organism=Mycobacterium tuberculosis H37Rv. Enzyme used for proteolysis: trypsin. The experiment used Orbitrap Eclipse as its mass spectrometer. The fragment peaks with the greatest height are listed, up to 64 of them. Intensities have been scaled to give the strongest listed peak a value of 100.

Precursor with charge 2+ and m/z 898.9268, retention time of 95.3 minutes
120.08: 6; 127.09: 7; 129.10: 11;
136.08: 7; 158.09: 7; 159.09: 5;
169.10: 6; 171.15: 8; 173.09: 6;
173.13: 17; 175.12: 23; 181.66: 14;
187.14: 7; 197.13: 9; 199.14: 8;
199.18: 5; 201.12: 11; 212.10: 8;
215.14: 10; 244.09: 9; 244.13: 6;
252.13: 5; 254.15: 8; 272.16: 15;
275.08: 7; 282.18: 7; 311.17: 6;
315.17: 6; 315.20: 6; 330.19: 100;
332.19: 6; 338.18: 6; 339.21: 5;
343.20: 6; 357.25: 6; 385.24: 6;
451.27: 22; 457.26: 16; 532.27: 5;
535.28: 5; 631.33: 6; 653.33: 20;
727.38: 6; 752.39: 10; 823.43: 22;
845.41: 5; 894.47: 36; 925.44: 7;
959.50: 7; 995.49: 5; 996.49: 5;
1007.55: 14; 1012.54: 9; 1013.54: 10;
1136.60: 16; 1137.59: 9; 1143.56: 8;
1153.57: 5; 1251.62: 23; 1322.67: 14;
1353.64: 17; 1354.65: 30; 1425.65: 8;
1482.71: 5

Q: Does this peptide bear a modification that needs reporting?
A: Yes, the peptide carries carbamidomethylation on C4.

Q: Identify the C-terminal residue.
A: R, that is, arginine.

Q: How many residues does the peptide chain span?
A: 16 amino acid residues.

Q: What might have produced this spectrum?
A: SLNC(cam)ADELAAVSDIYR
How sure: firm, 99%

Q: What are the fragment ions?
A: [(175.12, "y1"), (338.18, "y2"), (451.27, "y3"), (653.33, "y5"), (752.39, "y6"), (823.43, "y7"), (894.47, "y8"), (1007.55, "y9"), (1136.60, "y10"), (1251.62, "y11"), (1322.67, "y12"), (1482.71, "y13"), (201.12, "b2"), (315.17, "b3"), (158.09, "y1-17"), (173.13, "a2"), (136.08, "imm. Y")]

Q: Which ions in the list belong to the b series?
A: b2 and b3.

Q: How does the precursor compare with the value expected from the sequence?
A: With a calculated m/z of 898.9278, the error comes to -1.1 ppm.